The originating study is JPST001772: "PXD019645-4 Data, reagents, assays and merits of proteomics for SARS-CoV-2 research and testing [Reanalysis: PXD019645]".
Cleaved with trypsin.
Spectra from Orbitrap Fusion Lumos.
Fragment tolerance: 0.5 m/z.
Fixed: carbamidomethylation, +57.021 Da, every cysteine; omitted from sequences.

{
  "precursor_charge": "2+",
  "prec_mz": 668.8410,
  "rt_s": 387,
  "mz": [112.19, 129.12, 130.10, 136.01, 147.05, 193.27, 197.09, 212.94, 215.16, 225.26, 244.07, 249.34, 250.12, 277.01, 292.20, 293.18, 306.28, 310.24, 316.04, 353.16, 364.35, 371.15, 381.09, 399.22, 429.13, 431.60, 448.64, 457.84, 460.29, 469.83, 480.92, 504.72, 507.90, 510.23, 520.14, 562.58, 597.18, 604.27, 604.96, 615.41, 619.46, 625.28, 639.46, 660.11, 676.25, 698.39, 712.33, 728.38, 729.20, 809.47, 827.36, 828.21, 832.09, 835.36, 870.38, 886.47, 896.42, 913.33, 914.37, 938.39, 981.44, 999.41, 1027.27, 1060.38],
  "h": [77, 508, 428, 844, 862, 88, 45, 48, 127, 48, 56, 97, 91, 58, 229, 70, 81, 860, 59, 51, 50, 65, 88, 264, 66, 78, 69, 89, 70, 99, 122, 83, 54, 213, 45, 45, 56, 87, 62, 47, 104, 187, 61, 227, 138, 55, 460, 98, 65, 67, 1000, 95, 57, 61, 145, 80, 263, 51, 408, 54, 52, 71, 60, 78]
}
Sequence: ELRPTDDSLYK
How sure: confident, 99%
Modified residues: none
Theoretical neutral mass: 1335.6670 Da
Precursor error: +0.3 ppm
Bond coverage: 8 of 10
Peaks accounted for:
ion	m/z
y1-H2O	129.12
immonium Y	136.01
y1	147.05
a2	215.16
y2-H2O	292.20
y2	310.24
b3-H2O	381.09
b3	399.22
b8++	457.84
y8++	469.83
y4	510.23
b5	597.18
y10++	604.27
y5	625.28
parent-H2O++	660.11
b6	712.33
b7-H2O	809.47
b7	827.36
b7 13C	828.21
a8	886.47
b8-H2O	896.42
b8	914.37
y8	938.39